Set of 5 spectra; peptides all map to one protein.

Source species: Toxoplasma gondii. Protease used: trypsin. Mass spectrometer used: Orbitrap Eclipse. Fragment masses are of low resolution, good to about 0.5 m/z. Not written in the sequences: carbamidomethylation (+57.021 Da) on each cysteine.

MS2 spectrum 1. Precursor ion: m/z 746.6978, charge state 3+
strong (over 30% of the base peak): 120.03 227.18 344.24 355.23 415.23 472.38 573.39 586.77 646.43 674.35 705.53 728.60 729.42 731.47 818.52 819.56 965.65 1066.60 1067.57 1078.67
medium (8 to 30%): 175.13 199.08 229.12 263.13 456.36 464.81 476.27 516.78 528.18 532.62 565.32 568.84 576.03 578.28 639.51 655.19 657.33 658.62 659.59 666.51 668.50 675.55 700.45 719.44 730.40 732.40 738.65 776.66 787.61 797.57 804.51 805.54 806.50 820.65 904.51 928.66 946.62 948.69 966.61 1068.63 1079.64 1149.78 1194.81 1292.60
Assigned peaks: 175.13 is y1 | 472.38 is y4 | 573.39 is y5 | 674.35 is y6 | 731.47 is y7 | 818.52 is y8 | 946.62 is y9 | 586.77 is y11++ | 705.53 is b6 | 804.51 is b7 | 1066.60 is b9 | 1292.60 is b11 | 928.66 is y9-H2O | 120.03 is immonium F | 732.40 is y7 M+1 | 819.56 is y8 M+1 | 1067.57 is b9 M+1
Suggested sequence: VPDVFM[Oxidation]VFDPEQSGTTPLSR (confidence 99%)

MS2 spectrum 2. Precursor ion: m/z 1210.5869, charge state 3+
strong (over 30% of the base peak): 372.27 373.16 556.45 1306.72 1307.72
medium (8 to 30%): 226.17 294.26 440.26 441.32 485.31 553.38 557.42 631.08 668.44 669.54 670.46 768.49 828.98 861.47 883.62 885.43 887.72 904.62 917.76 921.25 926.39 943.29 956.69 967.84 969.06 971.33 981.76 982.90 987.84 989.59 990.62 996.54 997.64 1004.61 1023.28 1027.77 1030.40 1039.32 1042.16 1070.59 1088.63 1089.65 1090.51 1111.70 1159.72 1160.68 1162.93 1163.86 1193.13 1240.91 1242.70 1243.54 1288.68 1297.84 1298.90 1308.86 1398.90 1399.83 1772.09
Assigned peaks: 372.27 is y3 | 485.31 is y4 | 556.45 is y5 | 669.54 is y6 | 768.49 is y7 | 883.62 is y8 | 1111.70 is y10 | 1240.91 is y11 | 1297.84 is y12 | 1398.90 is y13 | 828.98 is y15++ | 1772.09 is y16 | 943.29 is y17++ | 1162.93 is y21++ | 861.47 is b8 | 989.59 is b9 | 1088.63 is b10 | 1159.72 is b11 | 1306.72 is b12 | 987.84 is b18++ | 1070.59 is b10-H2O | 1288.68 is b12-H2O | 921.25 is b17-H2O++ | 373.16 is y3 M+1 | 670.46 is y6 M+1 | 1089.65 is b10 M+1 | 1298.90 is y12 M+1 | 1307.72 is b12 M+1 | 1399.83 is y13 M+1
Suggested sequence: TDGEKSDQQVAM[Oxidation]PLTQIDEETGEDIDVIALPQK (confidence 99%)

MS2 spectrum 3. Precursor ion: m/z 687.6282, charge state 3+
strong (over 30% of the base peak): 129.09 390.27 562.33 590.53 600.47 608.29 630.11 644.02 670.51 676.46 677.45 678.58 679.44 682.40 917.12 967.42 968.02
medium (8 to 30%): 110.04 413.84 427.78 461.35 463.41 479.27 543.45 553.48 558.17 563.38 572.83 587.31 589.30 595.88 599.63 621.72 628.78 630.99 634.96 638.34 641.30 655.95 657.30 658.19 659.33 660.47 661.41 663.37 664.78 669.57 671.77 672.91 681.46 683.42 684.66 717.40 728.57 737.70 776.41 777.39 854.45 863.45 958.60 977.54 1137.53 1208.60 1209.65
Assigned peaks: 390.27 is y4 | 562.33 is y6 | 676.46 is y7 | 672.91 is y13++ | 589.30 is b5 | 717.40 is b6 | 854.45 is b7 | 427.78 is b7++ | 463.41 is b8++ | 543.45 is b9++ | 600.47 is b10++ | 644.02 is b11++ | 558.17 is b15+++ | 659.33 is y7-NH3 | 634.96 is b11-H2O++ | 110.04 is immonium H | 563.38 is y6 M+1
Suggested sequence: KTEDDQHACNSVNGDGTGR (confidence 99%)

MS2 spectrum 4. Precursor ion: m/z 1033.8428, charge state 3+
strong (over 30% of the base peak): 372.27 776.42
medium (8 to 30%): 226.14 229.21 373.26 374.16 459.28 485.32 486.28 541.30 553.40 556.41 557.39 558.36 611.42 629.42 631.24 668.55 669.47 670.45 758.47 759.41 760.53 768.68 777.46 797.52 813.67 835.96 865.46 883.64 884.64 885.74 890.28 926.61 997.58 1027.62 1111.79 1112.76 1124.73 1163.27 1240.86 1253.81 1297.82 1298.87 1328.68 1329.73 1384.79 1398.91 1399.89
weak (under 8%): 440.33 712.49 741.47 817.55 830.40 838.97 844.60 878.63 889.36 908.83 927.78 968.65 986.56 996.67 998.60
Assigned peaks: 372.27 is y3 | 485.32 is y4 | 556.41 is y5 | 669.47 is y6 | 768.68 is y7 | 883.64 is y8 | 996.67 is y9 | 1111.79 is y10 | 1240.86 is y11 | 1297.82 is y12 | 1398.91 is y13 | 459.28 is b4 | 558.36 is b5 | 629.42 is b6 | 776.42 is b7 | 986.56 is b9 | 1328.68 is b12 | 541.30 is b5-NH3 | 611.42 is b6-H2O | 758.47 is b7-H2O | 759.41 is b7-NH3 | 968.65 is b9-H2O | 373.26 is y3 M+1 | 486.28 is y4 M+1 | 557.39 is y5 M+1 | 670.45 is y6 M+1 | 777.46 is b7 M+1 | 884.64 is y8 M+1 | 1112.76 is y10 M+1 | 1298.87 is y12 M+1 | 1329.73 is b12 M+1 | 1399.89 is y13 M+1
Suggested sequence: SDQQVAM[Oxidation]PLTQIDEETGEDIDVIALPQK (confidence 99%)

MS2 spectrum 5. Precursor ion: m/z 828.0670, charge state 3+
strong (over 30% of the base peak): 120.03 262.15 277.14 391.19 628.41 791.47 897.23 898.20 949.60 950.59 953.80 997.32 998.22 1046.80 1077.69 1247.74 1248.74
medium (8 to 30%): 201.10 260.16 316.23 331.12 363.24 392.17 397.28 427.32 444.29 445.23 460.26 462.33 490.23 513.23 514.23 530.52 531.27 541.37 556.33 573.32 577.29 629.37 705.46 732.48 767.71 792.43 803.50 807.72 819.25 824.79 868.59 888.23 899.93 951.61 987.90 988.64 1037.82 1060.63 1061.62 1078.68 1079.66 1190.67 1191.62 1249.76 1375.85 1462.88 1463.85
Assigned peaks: 260.16 is y2 | 397.28 is y3 | 541.37 is y5 | 628.41 is y6 | 791.47 is y7 | 949.60 is y9 | 1077.69 is y10 | 1190.67 is y11 | 1247.74 is y12 | 1375.85 is y13 | 1462.88 is y14 | 824.79 is y16++ | 868.59 is y17++ | 897.23 is y18++ | 953.80 is y19++ | 997.32 is y20++ | 1046.80 is y21++ | 262.15 is b3 | 391.19 is b4 | 490.23 is b5 | 577.29 is b6 | 1060.63 is y10-NH3 | 363.24 is a4 | 462.33 is a5 | 767.71 is y15++ or b16++ | 120.03 is immonium F | 392.17 is b4 M+1 | 629.37 is y6 M+1 | 792.43 is y7 M+1 | 950.59 is y9 M+1 | 1061.62 is y10-NH3 M+1 | 1078.68 is y10 M+1 | 1191.62 is y11 M+1 | 1248.74 is y12 M+1 | 1463.85 is y14 M+1
Suggested sequence: GGFEVSLGSDASQGLQGTYSGSHLK (confidence 99%)

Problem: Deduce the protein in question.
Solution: Uncharacterized protein (TGME49_214880, S8GDJ8).

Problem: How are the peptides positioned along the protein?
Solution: KTEDDQHACNSVNGDGTGR (406-424), GGFEVSLGSDASQGLQGTYSGSHLK (540-564), TDGEKSDQQVAMPLTQIDEETGEDIDVIALPQK (620-652), SDQQVAMPLTQIDEETGEDIDVIALPQK (625-652), VPDVFMVFDPEQSGTTPLSR (824-843).

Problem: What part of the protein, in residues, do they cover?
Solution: Residues covered: 97; residues in the protein: 931; coverage: 10%.